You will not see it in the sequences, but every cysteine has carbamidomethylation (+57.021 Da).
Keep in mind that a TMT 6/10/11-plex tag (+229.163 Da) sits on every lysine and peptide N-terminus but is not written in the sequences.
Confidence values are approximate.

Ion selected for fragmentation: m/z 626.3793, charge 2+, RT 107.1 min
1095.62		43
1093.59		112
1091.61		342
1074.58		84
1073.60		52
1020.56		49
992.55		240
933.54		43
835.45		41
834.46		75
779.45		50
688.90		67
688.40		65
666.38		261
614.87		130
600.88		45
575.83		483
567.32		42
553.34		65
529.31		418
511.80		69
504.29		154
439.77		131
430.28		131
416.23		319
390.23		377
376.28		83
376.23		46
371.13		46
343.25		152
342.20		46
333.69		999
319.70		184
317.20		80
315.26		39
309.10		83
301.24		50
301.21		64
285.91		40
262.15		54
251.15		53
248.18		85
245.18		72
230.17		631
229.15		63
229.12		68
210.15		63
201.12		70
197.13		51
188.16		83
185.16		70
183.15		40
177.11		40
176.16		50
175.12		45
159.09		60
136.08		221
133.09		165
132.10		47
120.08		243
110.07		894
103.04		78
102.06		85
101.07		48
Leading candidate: ADIHLVELL
Confidence in the match: more likely than not, 65%
Other possibilities: ADIHLVELI (less likely, 35%)
Explained peaks under the best match:
| m/z | ion |
|---|---|
| 102.06 | immonium E |
| 110.07 | immonium H |
| 132.10 | y1 |
| 201.12 | int(DI-CO) |
| 229.12 | int(DI) |
| 230.17 | whole tag |
| 245.18 | y2 |
| 251.15 | int(IH) |
| 301.21 | b1 |
| 333.69 | b4(2+) |
| 342.20 | int(LVE) |
| 390.23 | b5(2+) |
| 416.23 | b2 |
| 439.77 | b6(2+) |
| 504.29 | b7(2+) |
| 529.31 | b3 |
| 666.38 | b4 |
| 933.54 | y8-H2O |

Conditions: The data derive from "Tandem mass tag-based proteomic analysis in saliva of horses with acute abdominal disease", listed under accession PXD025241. Organism of origin: Equus caballus. The sample: material: saliva; mixed conditions: acute abdominal disease and healthy horses with pooled internal standard. Digested with trypsin. The instrument in this experiment was Q Exactive Plus.